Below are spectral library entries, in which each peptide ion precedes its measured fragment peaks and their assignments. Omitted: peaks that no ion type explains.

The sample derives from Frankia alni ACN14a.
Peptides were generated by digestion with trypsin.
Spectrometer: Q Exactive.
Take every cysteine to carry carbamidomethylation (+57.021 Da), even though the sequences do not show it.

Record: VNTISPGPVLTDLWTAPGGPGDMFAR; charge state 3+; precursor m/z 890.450
1004.462 100 y10
502.734 25 y10++
297.156 21 b3-H2O
1176.549 18 y12
1075.500 18 y11
907.409 17 y9
524.264 16 y4
410.240 16 b4-H2O
315.166 15 b3
850.388 10 y8
497.272 9 b5-H2O
214.119 9 b2
1362.628 7 y13
351.204 6 PGPV internal
464.288 6 PGPVL internal
515.284 4 b5
1307.717 4 b13
428.252 4 b4
987.431 4 y10-NH3
212.103 4 PGG internal
216.098 4 NT internal
226.119 4 APG internal
1194.647 4 b12
366.176 3 PGGPG internal
Reliability: very strong

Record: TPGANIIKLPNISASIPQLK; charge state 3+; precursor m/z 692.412
485.308 100 y4
843.493 56 y8
1167.673 34 y11
212.103 32 PN internal
226.118 29 PQ internal
756.463 25 y7
171.113 21 a2
685.424 20 y6
199.108 15 b2
339.203 14 IPQ internal
325.187 14 LPN internal
260.197 14 y2
908.562 13 b9
554.294 13 b6
667.377 13 b7
584.339 12 y11++
956.581 11 y9
256.129 11 b3
566.332 10 PGANII internal
1070.617 9 y10
659.062 9 y19+++ isotope
299.172 9 a4
147.113 8 y1
242.186 8 y2-H2O
327.165 8 b4
155.081 7 PG internal
340.161 7 PGAN internal
356.193 7 GANI internal
1280.757 7 y12
890.551 7 b9-H2O
228.135 6 a3
658.729 6 y19+++
441.208 6 b5
526.296 6 a6
598.392 6 y5
238.120 6 b3-H2O
649.369 6 b7-H2O
761.470 6 y14++
939.058 6 y18++
243.109 6 GAN internal
795.470 5 b8
730.417 5 b15-H2O++
537.266 5 b6-NH3
198.124 5 PQ-CO internal
536.287 5 b6-H2O
704.931 4 y13++
560.330 4 b11++
341.220 4 NII internal
424.184 4 b5-NH3
309.155 4 b4-H2O
Reliability: very strong

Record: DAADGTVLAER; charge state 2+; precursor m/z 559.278
187.072 100 b2
159.077 69 a2
745.421 42 y7
860.448 40 y8
488.283 26 y4
86.097 24 immonium L/I
931.484 24 y9
587.352 23 y5
175.119 21 y1
375.199 16 y3
258.109 14 b3
688.400 10 y6
842.440 8 y8-H2O
913.480 5 y9-H2O
304.161 4 y2
727.414 4 y7-H2O
88.040 4 a1
258.145 4 GTV internal
373.132 3 b4
143.082 3 AA internal
513.195 3 b6-H2O
358.173 3 y3-NH3
158.092 3 y1-NH3
240.135 3 GTV-H2O internal
240.098 3 b3-H2O
115.087 2 AA-CO internal
457.243 2 y9-H2O++
364.209 2 y7-H2O++
244.092 2 ADG internal
287.136 2 y2-NH3
201.124 1 TV internal
112.087 1 immonium R-NH3
Reliability: very strong

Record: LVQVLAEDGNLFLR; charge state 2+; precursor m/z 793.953
341.218 100 b3
1034.526 89 y9
1147.612 75 y10
719.420 57 y6
963.489 44 y8
185.165 44 a2
228.134 38 VQ internal
213.160 36 b2
175.119 34 y1
834.448 34 y7
1246.680 32 y11
200.139 31 VQ-CO internal
440.287 25 b4
324.190 11 b3-NH3
120.081 11 immonium F
435.272 11 y3
678.872 11 y12-H2O++
288.203 10 y2
327.203 10 VQV internal
1374.745 8 y12
185.129 8 LA internal
753.458 8 b7
157.133 8 LA-CO internal
1357.706 6 y12-NH3
323.208 5 b3-H2O
945.484 5 y8-H2O
946.471 5 y8-NH3
Reliability: very strong

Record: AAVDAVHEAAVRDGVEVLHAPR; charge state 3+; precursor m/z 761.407
878.466 100 y16++
1021.034 60 y19++
809.938 44 y15++
928.003 37 y17++
745.417 27 y14++
714.047 26 y20+++
963.520 26 y18++
428.213 24 b5
681.356 18 y19+++ isotope
1070.567 18 y20++
357.176 16 b4
175.119 12 y1
755.735 12 p-NH3+++
681.022 11 y19+++
737.729 10 y21+++
286.139 9 AVD internal
977.558 8 y9
251.150 8 LH internal
709.892 8 y13++
242.150 7 b3
692.425 7 y6
755.403 6 p-H2O+++
223.156 6 LH-CO internal
400.221 6 a5
664.336 6 b7
869.956 5 y16-NH3++
793.382 5 b8
674.380 5 y12++
343.209 5 y3
272.171 5 y2
480.268 5 y4
215.103 5 VD internal
821.462 5 y7
527.284 4 b6
801.428 4 y15-NH3++
1092.575 4 y10
593.354 4 y5
169.097 4 AP internal
624.845 4 y11++
Reliability: very strong